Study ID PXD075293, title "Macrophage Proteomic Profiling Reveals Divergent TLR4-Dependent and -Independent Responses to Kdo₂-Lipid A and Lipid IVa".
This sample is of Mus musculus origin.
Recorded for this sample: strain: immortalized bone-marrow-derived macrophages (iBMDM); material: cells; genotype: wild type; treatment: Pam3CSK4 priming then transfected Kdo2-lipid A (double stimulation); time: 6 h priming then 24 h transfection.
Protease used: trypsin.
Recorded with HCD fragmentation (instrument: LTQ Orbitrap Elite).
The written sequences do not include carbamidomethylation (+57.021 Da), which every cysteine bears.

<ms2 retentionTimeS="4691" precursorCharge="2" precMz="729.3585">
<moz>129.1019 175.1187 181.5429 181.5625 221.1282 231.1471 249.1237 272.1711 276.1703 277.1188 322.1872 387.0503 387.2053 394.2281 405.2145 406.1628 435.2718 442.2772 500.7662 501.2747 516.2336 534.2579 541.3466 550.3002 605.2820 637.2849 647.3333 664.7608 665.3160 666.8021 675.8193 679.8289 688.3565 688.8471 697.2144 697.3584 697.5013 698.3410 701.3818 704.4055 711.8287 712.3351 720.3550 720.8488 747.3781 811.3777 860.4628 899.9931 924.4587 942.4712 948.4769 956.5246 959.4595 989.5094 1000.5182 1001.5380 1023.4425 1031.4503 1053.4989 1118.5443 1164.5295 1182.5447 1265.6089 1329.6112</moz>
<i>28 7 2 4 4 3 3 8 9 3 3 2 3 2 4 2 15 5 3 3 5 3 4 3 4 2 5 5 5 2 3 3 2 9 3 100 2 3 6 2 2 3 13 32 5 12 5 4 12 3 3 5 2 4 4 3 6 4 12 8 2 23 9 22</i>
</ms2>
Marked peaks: 175.1187 y1, 322.1872 y2, 435.2718 y3, 550.3002 y4, 811.3777 y6, 924.4587 y7, 1053.4989 y8, 1182.5447 y9, 1329.6112 y10, 665.3160 y10 2+, 276.1703 b2, 405.2145 b3, 534.2579 b4, 647.3333 b5, 1023.4425 b8, 747.3781 y6-CH4SO, 860.4628 y7-CH4SO, 989.5094 y8-CH4SO, 1118.5443 y9-CH4SO, 1164.5295 y9-H2O, 1265.6089 y10-CH4SO, 387.2053 b3-H2O, 697.3584 p-CH4SO 2+, 720.3550 p-H2O 2+, 720.8488 p-NH3 2+, 249.1237 int FE-CO, 277.1188 int FE, 406.1628 int FEE
Sequence: KFEELNM(+15.99)DLFR
ID confidence: confident, 99%
Alternatives: none close
PTMs: oxidation on M7; Molecular formula: C65H100N16O20S; Monoisotopic mass: 1456.7021 Da; Matched intensity: 68%; Bond coverage: 9 of 10; Organism: Mus musculus; Peptide ends: one end was not made by the enzyme